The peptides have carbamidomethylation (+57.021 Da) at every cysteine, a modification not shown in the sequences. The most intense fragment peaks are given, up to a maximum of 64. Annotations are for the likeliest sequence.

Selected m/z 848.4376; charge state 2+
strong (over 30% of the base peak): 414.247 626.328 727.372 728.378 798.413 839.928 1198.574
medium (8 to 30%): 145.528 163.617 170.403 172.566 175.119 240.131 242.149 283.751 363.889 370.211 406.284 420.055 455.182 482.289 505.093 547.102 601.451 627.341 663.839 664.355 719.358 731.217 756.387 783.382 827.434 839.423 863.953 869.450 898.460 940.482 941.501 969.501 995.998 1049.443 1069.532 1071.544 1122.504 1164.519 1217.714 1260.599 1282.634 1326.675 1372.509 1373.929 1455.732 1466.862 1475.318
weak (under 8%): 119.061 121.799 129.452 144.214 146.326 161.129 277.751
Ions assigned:
y4: 414.247
y12: 1198.574
y8: 798.413
y6: 626.328
prec-NH3++: 839.928
y7: 727.372
b12: 1282.634
y9: 869.450
b5: 627.341
prec-H2O++: 839.423
y10: 940.482
y11: 1069.532
y13: 1326.675
b9: 969.501
b6: 756.387
b2: 242.149
b3: 370.211
y1: 175.119
y15-NH3++: 783.382
b8: 898.460
y13++: 663.839
b7: 827.434
y14-NH3++: 719.358
Proposed peptides:
1) LQQKEEAAATPDPAAR | firm
Molecular formula: C71H118N22O26
Precursor mass error: +1.1 ppm
Backbone bonds with an ion: 11 of 15
Observed mass: 1694.861 Da
Residues whose order the peaks leave open: L1-Q2, P11-D12, P13-A15

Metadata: Sample conditions: run type: standard. Fragmented by HCD. Source: synthetic peptides.